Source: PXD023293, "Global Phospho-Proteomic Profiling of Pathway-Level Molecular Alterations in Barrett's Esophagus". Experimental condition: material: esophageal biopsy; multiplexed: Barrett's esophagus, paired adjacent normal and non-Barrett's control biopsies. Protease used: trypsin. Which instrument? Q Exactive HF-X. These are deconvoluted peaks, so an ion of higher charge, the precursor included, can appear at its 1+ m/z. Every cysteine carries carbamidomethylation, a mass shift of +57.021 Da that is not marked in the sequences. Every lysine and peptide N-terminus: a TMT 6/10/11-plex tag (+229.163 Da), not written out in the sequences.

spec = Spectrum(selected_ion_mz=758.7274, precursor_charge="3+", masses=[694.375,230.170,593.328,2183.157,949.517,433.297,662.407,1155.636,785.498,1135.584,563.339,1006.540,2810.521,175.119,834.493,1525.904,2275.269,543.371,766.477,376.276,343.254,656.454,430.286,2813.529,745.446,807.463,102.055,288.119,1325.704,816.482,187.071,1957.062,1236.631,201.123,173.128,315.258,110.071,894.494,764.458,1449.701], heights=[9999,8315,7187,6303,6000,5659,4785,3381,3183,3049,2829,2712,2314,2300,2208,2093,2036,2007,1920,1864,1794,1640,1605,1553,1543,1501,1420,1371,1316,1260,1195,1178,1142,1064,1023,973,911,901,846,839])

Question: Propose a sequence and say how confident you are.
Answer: LGYVTADGETSGSITCGK
Est. probability: 0.99

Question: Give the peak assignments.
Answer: immonium E = 102.055 | int VT-CO = 173.128 | int AD = 187.071 | int VT = 201.123 | cleaved tag = 230.170 | int TAD = 288.119 | a1 = 315.258 | b1 = 343.254 | y1 = 376.276 | y2 = 433.297 | b3 = 563.339 | y3 = 593.328 | b4 = 662.407 | y4 = 694.375 | b5-H2O = 745.446 | y5 = 807.463 | b6-H2O = 816.482 | b6 = 834.493 | y6 = 894.494 | b7 = 949.517 | b8 = 1006.540 | b9 = 1135.584 | b10 = 1236.631 | b13-H2O = 1449.701

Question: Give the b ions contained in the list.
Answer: b1, b3, b4, b6, b7, b8, b9 and b10.